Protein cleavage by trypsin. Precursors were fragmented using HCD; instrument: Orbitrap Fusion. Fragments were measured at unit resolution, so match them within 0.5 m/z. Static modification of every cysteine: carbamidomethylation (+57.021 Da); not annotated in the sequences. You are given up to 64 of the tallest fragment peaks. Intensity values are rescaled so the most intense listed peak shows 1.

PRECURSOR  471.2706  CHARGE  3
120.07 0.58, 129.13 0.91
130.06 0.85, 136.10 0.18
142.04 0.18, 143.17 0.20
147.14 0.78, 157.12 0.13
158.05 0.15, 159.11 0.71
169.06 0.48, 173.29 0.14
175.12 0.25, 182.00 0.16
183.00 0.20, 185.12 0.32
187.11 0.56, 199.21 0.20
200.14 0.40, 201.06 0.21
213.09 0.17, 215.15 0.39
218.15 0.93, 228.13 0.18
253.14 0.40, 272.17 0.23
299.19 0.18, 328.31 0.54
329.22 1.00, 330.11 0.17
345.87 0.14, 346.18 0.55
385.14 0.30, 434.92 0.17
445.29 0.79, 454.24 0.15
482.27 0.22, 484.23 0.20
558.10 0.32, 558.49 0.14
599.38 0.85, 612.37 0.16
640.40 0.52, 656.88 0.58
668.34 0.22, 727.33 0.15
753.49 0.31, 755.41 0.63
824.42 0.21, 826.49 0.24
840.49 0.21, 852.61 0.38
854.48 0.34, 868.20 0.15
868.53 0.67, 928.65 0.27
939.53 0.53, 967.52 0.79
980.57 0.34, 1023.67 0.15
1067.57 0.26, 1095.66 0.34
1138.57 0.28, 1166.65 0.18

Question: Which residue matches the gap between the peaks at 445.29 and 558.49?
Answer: The difference is 113.20, which corresponds to leucine or isoleucine (L/I), residue mass 113.08.

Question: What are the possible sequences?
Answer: VDLRPSWLVQAK [0.99]

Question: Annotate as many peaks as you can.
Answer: y1-H2O at 129.13, y1 at 147.14, imm W at 159.11, a2 at 187.11, y2-H2O at 200.14, b2 at 215.15, y2 at 218.15, b3 or y3-H2O at 328.31, y3 at 346.18, y4 at 445.29, b4 or b8++ at 484.23, y5 at 558.49, y10++ at 599.38, y11++ at 656.88, b6 at 668.34, b7 at 854.48, y8 at 928.65, b8 at 967.52, y9-NH3 at 1067.57

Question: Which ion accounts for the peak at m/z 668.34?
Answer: The ion at m/z 668.34 is b6, corresponding to the first 6 residues (VDLRPS), charge 1+.

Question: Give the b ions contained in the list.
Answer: b2, b6, b7 and b8.

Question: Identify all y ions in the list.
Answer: y1, y2, y3, y4, y5, y8, y10 and y11.